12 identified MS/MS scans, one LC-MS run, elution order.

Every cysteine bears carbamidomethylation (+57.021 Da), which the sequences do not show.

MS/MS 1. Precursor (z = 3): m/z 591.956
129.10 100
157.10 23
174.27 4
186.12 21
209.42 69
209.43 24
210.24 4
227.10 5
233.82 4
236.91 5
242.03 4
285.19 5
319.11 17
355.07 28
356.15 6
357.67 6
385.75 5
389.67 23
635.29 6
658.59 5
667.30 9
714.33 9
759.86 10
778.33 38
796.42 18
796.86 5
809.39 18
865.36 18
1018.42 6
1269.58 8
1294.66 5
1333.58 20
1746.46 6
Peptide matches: {"GVVGKPEELSPM(ox)EEEK": "highly likely"}
Monoisotopic mass: 1772.8502 Da
Bond coverage: 6 of 15
Measured neutral mass: 1772.846 Da
Explained peaks:
* 778.33 = y6
* 389.67 = y6^2
* 865.36 = y7
* 1333.58 = y11
* 667.30 = y11^2
* 759.86 = y13^2
* 809.39 = y14^2
* 157.10 = b2
* 796.42 = b8
* 714.33 = y6-CH4SO
* 357.67 = y6-CH4SO^2
* 1269.58 = y11-CH4SO
* 129.10 = a2
* 186.12 = GK internal
* 227.10 = PE internal
* 285.19 = VGK internal
* 356.15 = PEE internal

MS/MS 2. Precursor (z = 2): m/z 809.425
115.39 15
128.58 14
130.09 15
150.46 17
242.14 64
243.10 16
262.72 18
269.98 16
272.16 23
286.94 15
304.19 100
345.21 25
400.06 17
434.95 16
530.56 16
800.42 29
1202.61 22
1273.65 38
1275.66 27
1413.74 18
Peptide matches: {"TGLASSLEGRTEAPTK": "highly likely"}
Monoisotopic mass: 1616.8370 Da
Bond coverage: 4 of 15
Measured neutral mass: 1616.835 Da
Explained peaks:
* 345.21 = y3
* 1275.66 = y12
* 272.16 = b3
* 1202.61 = b12
* 1273.65 = b13
* 130.09 = y1-NH3
* 800.42 = p-H2O^2

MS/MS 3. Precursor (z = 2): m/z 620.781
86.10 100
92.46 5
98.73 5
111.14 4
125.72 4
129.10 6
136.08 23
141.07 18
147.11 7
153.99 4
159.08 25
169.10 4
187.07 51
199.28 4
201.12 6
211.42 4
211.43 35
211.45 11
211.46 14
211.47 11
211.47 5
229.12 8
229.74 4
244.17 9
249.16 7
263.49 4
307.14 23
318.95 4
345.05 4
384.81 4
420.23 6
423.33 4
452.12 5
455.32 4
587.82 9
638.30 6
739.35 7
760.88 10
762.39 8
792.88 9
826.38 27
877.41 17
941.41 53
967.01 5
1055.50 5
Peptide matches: {"GEIDSTAM(ox)LCK": "almost certain"}
Monoisotopic mass: 1239.5475 Da
Bond coverage: 8 of 10
Measured neutral mass: 1239.547 Da
Explained peaks:
* 147.11 = y1
* 307.14 = y2
* 420.23 = y3
* 638.30 = y5
* 739.35 = y6
* 826.38 = y7
* 941.41 = y8
* 187.07 = b2
* 129.10 = y1-H2O
* 762.39 = y7-CH4SO
* 877.41 = y8-CH4SO
* 159.08 = a2
* 201.12 = ID-CO internal
* 229.12 = ID internal
* 86.10 = imm. L/I

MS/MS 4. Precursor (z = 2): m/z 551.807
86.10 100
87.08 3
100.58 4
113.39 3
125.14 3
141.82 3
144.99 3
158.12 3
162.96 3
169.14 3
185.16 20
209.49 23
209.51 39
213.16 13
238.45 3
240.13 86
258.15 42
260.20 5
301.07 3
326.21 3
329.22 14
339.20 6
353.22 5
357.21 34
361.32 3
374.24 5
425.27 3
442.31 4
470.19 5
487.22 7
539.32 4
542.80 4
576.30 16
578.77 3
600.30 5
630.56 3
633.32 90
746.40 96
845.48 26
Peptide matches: {"GSLVLGSDNLK": "almost certain"}
Monoisotopic mass: 1101.6030 Da
Bond coverage: 6 of 10
Measured neutral mass: 1101.599 Da
Explained peaks:
* 260.20 = y2
* 374.24 = y3
* 576.30 = y5
* 633.32 = y6
* 746.40 = y7
* 845.48 = y8
* 258.15 = b3
* 357.21 = b4
* 240.13 = b3-H2O
* 339.20 = b4-H2O
* 329.22 = a4
* 542.80 = p-H2O^2
* 185.16 = LV-CO internal
* 213.16 = LV internal
* 86.10 = imm. L/I

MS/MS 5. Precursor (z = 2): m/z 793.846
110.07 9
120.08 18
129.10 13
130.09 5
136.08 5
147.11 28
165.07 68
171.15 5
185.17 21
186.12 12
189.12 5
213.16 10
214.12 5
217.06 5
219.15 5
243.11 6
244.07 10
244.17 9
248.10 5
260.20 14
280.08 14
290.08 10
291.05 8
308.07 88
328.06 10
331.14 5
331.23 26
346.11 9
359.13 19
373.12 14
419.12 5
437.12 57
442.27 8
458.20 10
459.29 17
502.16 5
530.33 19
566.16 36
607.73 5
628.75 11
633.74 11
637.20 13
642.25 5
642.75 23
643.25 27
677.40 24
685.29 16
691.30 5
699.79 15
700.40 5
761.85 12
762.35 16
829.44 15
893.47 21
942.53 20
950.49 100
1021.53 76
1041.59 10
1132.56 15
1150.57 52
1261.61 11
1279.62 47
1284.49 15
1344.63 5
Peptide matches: {"M(ox)CEEAGTDFAQALK": "almost certain"}
Monoisotopic mass: 1585.6752 Da
Bond coverage: 11 of 13
Measured neutral mass: 1585.677 Da
Explained peaks:
* 147.11 = y1
* 260.20 = y2
* 331.23 = y3
* 459.29 = y4
* 530.33 = y5
* 677.40 = y6
* 893.47 = y8
* 950.49 = y9
* 1021.53 = y10
* 1150.57 = y11
* 1279.62 = y12
* 308.07 = b2
* 437.12 = b3
* 566.16 = b4
* 637.20 = b5
* 129.10 = y1-H2O
* 130.09 = y1-NH3
* 442.27 = y4-NH3
* 1132.56 = y11-H2O
* 1261.61 = y12-H2O
* 244.07 = b2-CH4SO
* 373.12 = b3-CH4SO
* 502.16 = b4-CH4SO
* 280.08 = a2
* 761.85 = p-CH4SO^2
* 290.08 = CE internal
* 419.12 = CEE internal
* 120.08 = imm. F
* 762.35 = p-CH4SO^2 13C

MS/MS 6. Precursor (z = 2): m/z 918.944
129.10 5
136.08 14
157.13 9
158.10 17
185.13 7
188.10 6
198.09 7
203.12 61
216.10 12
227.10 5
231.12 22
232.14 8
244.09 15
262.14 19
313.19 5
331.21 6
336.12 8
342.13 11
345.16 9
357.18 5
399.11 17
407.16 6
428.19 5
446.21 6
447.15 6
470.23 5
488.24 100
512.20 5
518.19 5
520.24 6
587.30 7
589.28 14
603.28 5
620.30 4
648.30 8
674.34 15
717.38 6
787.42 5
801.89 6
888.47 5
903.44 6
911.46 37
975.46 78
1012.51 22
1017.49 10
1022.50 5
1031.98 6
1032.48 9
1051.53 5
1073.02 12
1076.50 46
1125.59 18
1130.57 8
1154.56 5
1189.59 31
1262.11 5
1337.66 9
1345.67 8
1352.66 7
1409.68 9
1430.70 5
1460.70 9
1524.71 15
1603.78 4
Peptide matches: {"ALQDGYLTPAM(ox)EAEVGR": "almost certain"}
Monoisotopic mass: 1835.8724 Da
Bond coverage: 9 of 16
Measured neutral mass: 1835.873 Da
Explained peaks:
* 232.14 = y2
* 331.21 = y3
* 975.46 = y9
* 488.24 = y9^2
* 1076.50 = y10
* 1189.59 = y11
* 1352.66 = y12
* 1409.68 = y13
* 1524.71 = y14
* 185.13 = b2
* 313.19 = b3
* 648.30 = b6
* 911.46 = y9-CH4SO
* 1125.59 = y11-CH4SO
* 1345.67 = y13-CH4SO
* 1460.70 = y14-CH4SO
* 1012.51 = b10-H2O
* 157.13 = a2
* 620.30 = a6
* 216.10 = QD-CO internal
* 244.09 = QD internal
* 336.12 = DGY internal
* 357.18 = LQD internal
* 136.08 = imm. Y

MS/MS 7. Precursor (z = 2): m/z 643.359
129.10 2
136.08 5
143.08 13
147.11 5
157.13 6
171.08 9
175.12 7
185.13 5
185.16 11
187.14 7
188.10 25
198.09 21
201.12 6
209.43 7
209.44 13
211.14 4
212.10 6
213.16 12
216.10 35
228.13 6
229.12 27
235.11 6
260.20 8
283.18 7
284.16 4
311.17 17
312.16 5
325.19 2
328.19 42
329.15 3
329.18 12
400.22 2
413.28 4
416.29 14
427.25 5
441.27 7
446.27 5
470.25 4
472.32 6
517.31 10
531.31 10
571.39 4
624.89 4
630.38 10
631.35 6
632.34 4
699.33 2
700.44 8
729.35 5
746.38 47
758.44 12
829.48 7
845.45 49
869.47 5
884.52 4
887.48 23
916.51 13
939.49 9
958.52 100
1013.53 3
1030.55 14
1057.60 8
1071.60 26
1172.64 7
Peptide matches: {"AALNSEEVALLR": "highly likely"}
Monoisotopic mass: 1284.7038 Da
Bond coverage: 8 of 11
Measured neutral mass: 1284.703 Da
Explained peaks:
* 175.12 = y1
* 472.32 = y4
* 571.39 = y5
* 700.44 = y6
* 829.48 = y7
* 916.51 = y8
* 1030.55 = y9
* 143.08 = b2
* 1013.53 = y9-NH3

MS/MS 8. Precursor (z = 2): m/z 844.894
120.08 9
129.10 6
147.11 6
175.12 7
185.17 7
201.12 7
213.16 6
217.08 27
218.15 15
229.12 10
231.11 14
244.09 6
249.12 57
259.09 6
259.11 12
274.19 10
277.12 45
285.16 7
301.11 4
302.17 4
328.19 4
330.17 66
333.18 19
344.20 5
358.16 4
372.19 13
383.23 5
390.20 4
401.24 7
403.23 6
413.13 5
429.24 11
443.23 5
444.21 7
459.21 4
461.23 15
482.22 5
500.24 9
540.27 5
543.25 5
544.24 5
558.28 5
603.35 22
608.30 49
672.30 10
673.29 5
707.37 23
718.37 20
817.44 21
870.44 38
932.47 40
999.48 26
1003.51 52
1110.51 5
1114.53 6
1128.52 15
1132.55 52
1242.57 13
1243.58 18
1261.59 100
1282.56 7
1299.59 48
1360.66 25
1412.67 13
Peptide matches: {"EFLGNEEYVFQDAK": "almost certain"}
Monoisotopic mass: 1687.7730 Da
Bond coverage: 12 of 13
Measured neutral mass: 1687.773 Da
Explained peaks:
* 147.11 = y1
* 218.15 = y2
* 333.18 = y3
* 461.23 = y4
* 608.30 = y5
* 707.37 = y6
* 870.44 = y7
* 999.48 = y8
* 1128.52 = y9
* 1242.57 = y10
* 1299.59 = y11
* 1412.67 = y12
* 277.12 = b2
* 390.20 = b3
* 129.10 = y1-H2O
* 201.12 = y2-NH3
* 443.23 = y4-H2O
* 444.21 = y4-NH3
* 1110.51 = y9-H2O
* 1282.56 = y11-NH3
* 259.11 = b2-H2O
* 372.19 = b3-H2O
* 543.25 = b5-H2O
* 544.24 = b5-NH3
* 672.30 = b6-H2O
* 673.29 = b6-NH3
* 249.12 = a2
* 244.09 = NE internal
* 259.09 = EE internal
* 285.16 = LGN internal
* 301.11 = GNE internal
* 120.08 = imm. F
* 1243.58 = y10 13C
Likely also present: TDLVEEADVDSLEVR [z=2] - y1 175.12, b2 217.08, y2 274.19, b3 330.17, y3 403.23, b4 429.24, b5 558.28, y5 603.35, y6 718.37, y7 817.44, y8 932.47, y9 1003.51, y10 1132.55, y11 1261.59, y12 1360.66

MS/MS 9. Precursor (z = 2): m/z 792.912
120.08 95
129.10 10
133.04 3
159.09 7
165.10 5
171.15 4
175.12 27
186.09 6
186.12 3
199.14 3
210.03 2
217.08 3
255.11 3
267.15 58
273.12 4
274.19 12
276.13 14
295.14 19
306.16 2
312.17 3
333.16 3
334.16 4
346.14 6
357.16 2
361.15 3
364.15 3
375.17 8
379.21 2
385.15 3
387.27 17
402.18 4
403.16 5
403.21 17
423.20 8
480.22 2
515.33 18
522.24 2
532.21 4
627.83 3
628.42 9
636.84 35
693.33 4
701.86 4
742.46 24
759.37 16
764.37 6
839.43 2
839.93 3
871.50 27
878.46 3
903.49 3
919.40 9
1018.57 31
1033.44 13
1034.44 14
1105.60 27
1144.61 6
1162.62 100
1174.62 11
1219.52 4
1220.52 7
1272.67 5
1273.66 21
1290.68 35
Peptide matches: {"FFQGSFENLQLVR": "almost certain"}
Monoisotopic mass: 1583.8096 Da
Bond coverage: 11 of 12
Measured neutral mass: 1583.809 Da
Explained peaks:
* 175.12 = y1
* 274.19 = y2
* 387.27 = y3
* 515.33 = y4
* 628.42 = y5
* 742.46 = y6
* 871.50 = y7
* 1018.57 = y8
* 1105.60 = y9
* 1162.62 = y10
* 1290.68 = y11
* 295.14 = b2
* 423.20 = b3
* 480.22 = b4
* 1144.61 = y10-H2O
* 1272.67 = y11-H2O
* 1273.66 = y11-NH3
* 636.84 = y11-H2O^2
* 267.15 = a2
* 186.09 = QG internal
* 255.11 = QGS-H2O internal
* 273.12 = QGS internal
* 276.13 = FQ internal
* 333.16 = FQG internal
* 346.14 = SFE-H2O internal
* 364.15 = SFE internal
* 120.08 = imm. F

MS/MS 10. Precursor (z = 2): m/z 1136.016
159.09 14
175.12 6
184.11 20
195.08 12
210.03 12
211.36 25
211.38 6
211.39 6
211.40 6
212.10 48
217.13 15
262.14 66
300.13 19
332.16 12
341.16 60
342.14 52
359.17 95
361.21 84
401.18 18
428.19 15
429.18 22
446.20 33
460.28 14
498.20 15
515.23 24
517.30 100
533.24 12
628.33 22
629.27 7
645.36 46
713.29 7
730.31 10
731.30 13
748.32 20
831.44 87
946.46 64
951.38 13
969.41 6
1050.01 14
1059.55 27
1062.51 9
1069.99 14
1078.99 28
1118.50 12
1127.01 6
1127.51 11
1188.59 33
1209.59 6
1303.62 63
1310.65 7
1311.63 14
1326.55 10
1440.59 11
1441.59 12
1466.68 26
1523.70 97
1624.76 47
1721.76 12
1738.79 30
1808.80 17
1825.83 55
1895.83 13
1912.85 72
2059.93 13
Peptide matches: {"NPFSSNTGYDELDWQGVVDK": "almost certain"}
Monoisotopic mass: 2270.0128 Da
Bond coverage: 18 of 19
Measured neutral mass: 2270.017 Da
Explained peaks:
* 262.14 = y2
* 361.21 = y3
* 460.28 = y4
* 517.30 = y5
* 645.36 = y6
* 831.44 = y7
* 946.46 = y8
* 1059.55 = y9
* 1188.59 = y10
* 1303.62 = y11
* 1466.68 = y12
* 1523.70 = y13
* 1624.76 = y14
* 1738.79 = y15
* 1825.83 = y16
* 1912.85 = y17
* 2059.93 = y18
* 1078.99 = y19^2
* 212.10 = b2
* 359.17 = b3
* 446.20 = b4
* 533.24 = b5
* 748.32 = b7
* 1440.59 = b13
* 628.33 = y6-NH3
* 1721.76 = y15-NH3
* 1808.80 = y16-NH3
* 1895.83 = y17-NH3
* 1069.99 = y19-H2O^2
* 195.08 = b2-NH3
* 341.16 = b3-H2O
* 342.14 = b3-NH3
* 428.19 = b4-H2O
* 429.18 = b4-NH3
* 515.23 = b5-H2O
* 629.27 = b6-H2O
* 730.31 = b7-H2O
* 731.30 = b7-NH3
* 951.38 = b9-NH3
* 184.11 = a2
* 1127.01 = p-H2O^2
* 1127.51 = p-NH3^2
* 332.16 = PFS internal
* 159.09 = imm. W
* 1441.59 = b13 13C

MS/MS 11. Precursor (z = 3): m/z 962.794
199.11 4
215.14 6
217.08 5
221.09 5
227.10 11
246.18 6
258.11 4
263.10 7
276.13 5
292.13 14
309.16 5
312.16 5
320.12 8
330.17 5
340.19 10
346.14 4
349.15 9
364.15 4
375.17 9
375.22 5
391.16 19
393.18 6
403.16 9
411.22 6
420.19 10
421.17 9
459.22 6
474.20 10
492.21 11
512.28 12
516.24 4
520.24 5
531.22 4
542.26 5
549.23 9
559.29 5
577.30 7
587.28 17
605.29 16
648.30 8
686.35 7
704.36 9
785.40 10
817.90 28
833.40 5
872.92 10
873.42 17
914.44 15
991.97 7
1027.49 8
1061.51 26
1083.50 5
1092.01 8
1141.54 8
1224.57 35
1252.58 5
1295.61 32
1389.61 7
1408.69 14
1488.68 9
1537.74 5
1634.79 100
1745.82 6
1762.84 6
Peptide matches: {"AGFDTLVEAGYQPELAYFECLHEVK": "almost certain"}
Monoisotopic mass: 2885.3582 Da
Bond coverage: 19 of 24
Measured neutral mass: 2885.360 Da
Explained peaks:
* 246.18 = y2
* 375.22 = y3
* 512.28 = y4
* 785.40 = y6
* 914.44 = y7
* 1061.51 = y8
* 1224.57 = y9
* 1295.61 = y10
* 1408.69 = y11
* 1537.74 = y12
* 1634.79 = y13
* 817.90 = y13^2
* 1762.84 = y14
* 991.97 = y16^2
* 1027.49 = y17^2
* 1092.01 = y18^2
* 1141.54 = y19^2
* 276.13 = b3
* 391.16 = b4
* 492.21 = b5
* 605.29 = b6
* 704.36 = b7
* 833.40 = b8
* 1252.58 = b12
* 1745.82 = y14-NH3
* 872.92 = y14-H2O^2
* 873.42 = y14-NH3^2
* 1083.50 = y18-NH3^2
* 474.20 = b5-H2O
* 587.28 = b6-H2O
* 686.35 = b7-H2O
* 577.30 = a6
* 199.11 = PE-CO internal
* 215.14 = TL internal
* 217.08 = DT internal
* 221.09 = GY internal
* 227.10 = PE internal
* 258.11 = EAG internal
* 263.10 = FD internal
* 292.13 = YQ internal
* 312.16 = DTL-H2O internal
* 320.12 = GFD internal
* 330.17 = DTL internal
* 340.19 = PEL internal
* 346.14 = FDT-H2O internal
* 349.15 = GYQ internal
* 364.15 = FDT internal
* 403.16 = ECL internal
* 411.22 = PELA internal
* 420.19 = AGYQ internal
* 421.17 = GFDT internal

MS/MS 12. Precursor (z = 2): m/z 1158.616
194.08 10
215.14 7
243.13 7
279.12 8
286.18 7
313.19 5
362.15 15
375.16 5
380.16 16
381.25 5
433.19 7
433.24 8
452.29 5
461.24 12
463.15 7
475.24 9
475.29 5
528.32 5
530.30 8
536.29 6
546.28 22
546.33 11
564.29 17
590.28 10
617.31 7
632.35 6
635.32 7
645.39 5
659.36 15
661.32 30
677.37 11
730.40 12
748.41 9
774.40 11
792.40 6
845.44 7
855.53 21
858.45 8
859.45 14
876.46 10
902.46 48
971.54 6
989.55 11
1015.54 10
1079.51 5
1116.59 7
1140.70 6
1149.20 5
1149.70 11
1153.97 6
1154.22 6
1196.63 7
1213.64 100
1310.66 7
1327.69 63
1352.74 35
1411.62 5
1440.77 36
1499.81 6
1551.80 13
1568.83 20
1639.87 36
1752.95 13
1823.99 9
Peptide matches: {"MFTIALAQLNPTIGAIAENAEK": "almost certain"}
Monoisotopic mass: 2315.2195 Da
Bond coverage: 17 of 21
Measured neutral mass: 2315.217 Da
Explained peaks:
* 461.24 = y4
* 590.28 = y5
* 661.32 = y6
* 774.40 = y7
* 845.44 = y8
* 902.46 = y9
* 1015.54 = y10
* 1116.59 = y11
* 1213.64 = y12
* 1327.69 = y13
* 1440.77 = y14
* 1568.83 = y15
* 1639.87 = y16
* 1752.95 = y17
* 1823.99 = y18
* 279.12 = b2
* 380.16 = b3
* 564.29 = b5
* 677.37 = b6
* 748.41 = b7
* 876.46 = b8
* 989.55 = b9
* 1310.66 = y13-NH3
* 1551.80 = y15-NH3
* 362.15 = b3-H2O
* 475.24 = b4-H2O
* 546.28 = b5-H2O
* 659.36 = b6-H2O
* 730.40 = b7-H2O
* 858.45 = b8-H2O
* 971.54 = b9-H2O
* 536.29 = a5
* 215.14 = TI internal
* 286.18 = TIA internal
* 313.19 = LAQ internal
* 433.24 = FTIA internal

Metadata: Sample species: Synechocystis sp. PCC 6803 substr. GT-I. Sample conditions: strain: PCC 6803 substrain GT-I; material: cells; medium: BG-11; setting: turbidostat photobioreactor, artificial day-night light regime, 7% CO2. The protein sample was treated with trypsin for digestion. Run on Q Exactive HF, fragmented with HCD.